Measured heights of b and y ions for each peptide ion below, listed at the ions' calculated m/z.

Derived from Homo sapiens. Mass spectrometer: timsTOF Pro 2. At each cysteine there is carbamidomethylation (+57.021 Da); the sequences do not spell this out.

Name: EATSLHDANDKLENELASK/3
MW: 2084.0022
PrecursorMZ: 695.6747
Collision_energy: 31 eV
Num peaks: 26
201.087 999 b(2)
305.182 747 y(3)
516.290 513 y(9)^2
547.309 621 y(5)
573.804 981 y(10)^2
639.310 540 b(6)
648.315 747 b(12)^2
661.352 558 y(6)
666.344 648 y(12)^2
712.836 639 b(13)^2
723.857 675 y(13)^2
754.337 342 b(7)
790.394 495 y(7)
792.387 792 y(14)^2
825.374 216 b(8)
834.379 207 b(15)^2
848.929 585 y(15)^2
892.445 477 y(16)^2
903.478 468 y(8)
926.440 603 b(17)^2
939.417 432 b(9)
942.969 522 y(17)^2
969.956 666 b(18)^2
1031.573 126 y(9)
1054.444 531 b(10)
1260.643 234 y(11)

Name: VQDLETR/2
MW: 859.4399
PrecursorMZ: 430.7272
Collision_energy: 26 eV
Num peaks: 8
228.134 304 b(2)
276.167 200 y(2)
405.209 373 y(3)
518.293 262 y(4)
585.288 164 b(5)
633.320 999 y(5)
686.336 86 b(6)
761.379 352 y(6)

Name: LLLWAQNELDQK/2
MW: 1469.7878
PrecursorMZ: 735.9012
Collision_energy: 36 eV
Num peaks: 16
227.175 893 b(2)
275.171 519 y(2)
340.259 866 b(3)
503.282 679 y(4)
526.339 639 b(4)
597.376 573 b(5)
632.325 639 y(5)
725.434 146 b(6)
746.368 213 y(6)
874.427 932 y(7)
945.464 999 y(8)
968.520 133 b(8)
1081.604 360 b(9)
1131.543 759 y(9)
1196.631 533 b(10)
1244.627 573 y(10)

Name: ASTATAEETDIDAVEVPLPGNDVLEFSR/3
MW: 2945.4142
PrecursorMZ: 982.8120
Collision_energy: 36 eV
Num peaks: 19
262.151 537 y(2)
503.246 342 b(6)
567.283 456 y(10)^2
632.289 396 b(7)
651.346 181 y(5)
672.351 999 y(12)^2
721.886 389 y(13)^2
761.331 154 b(8)
862.379 215 b(9)
871.460 255 y(16)^2
1036.506 148 y(9)
1090.490 362 b(11)
1133.559 261 y(10)
1246.643 255 y(11)
1276.554 583 b(13)
1343.695 302 y(12)
1504.665 375 b(15)
1571.806 282 y(14)
1603.733 288 b(16)

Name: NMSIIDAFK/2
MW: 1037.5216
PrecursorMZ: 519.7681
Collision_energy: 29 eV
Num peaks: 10
246.091 624 b(2)
294.181 284 y(2)
333.123 361 b(3)
365.218 728 y(3)
480.245 763 y(4)
559.291 340 b(5)
593.329 964 y(5)
706.413 756 y(6)
793.445 999 y(7)
924.486 326 y(8)

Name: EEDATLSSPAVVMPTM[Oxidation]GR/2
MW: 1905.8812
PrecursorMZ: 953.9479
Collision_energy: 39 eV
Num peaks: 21
374.119 547 b(3)
379.176 216 y(3)
445.157 271 b(4)
546.204 391 b(5)
577.276 999 y(5)
659.288 874 b(6)
708.317 743 y(6)
746.320 507 b(7)
807.385 723 y(7)
833.352 291 b(8)
906.454 402 y(8)
930.405 50 b(9)
977.491 50 y(9)
1074.543 843 y(10)
1100.511 407 b(11)
1161.575 191 y(11)
1199.579 236 b(12)
1248.608 266 y(12)
1330.620 181 b(13)
1361.692 311 y(13)
1533.776 75 y(15)